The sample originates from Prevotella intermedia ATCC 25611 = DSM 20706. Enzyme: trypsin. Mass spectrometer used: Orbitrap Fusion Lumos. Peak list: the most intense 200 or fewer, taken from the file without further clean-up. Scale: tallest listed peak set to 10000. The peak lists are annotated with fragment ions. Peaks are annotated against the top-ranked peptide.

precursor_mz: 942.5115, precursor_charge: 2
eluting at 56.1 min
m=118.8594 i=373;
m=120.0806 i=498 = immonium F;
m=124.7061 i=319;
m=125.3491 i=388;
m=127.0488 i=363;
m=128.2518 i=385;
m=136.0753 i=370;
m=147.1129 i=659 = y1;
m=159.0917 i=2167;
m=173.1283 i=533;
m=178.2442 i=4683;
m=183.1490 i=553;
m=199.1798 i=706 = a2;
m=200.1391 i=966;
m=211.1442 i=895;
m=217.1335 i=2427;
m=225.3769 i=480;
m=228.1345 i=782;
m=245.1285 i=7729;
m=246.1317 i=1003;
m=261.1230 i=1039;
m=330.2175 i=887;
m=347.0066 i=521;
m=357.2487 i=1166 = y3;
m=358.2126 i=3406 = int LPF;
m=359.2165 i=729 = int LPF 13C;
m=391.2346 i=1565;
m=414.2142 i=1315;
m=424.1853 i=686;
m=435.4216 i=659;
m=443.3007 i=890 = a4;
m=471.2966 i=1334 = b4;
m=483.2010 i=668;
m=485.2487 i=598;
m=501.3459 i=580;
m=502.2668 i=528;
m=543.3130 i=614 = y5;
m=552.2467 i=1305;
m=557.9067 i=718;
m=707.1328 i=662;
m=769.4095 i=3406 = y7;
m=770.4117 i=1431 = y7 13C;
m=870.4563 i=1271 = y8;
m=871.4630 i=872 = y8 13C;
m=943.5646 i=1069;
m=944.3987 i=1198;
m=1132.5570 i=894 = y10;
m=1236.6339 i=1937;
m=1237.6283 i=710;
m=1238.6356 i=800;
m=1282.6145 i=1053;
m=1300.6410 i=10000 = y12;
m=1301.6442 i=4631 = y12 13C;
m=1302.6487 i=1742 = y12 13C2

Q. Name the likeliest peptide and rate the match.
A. LLPFIPAFDTPEGEPLK (confident)

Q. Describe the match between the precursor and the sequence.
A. The theoretical value, m/z 942.5113, yields a relative error of +0.2 ppm.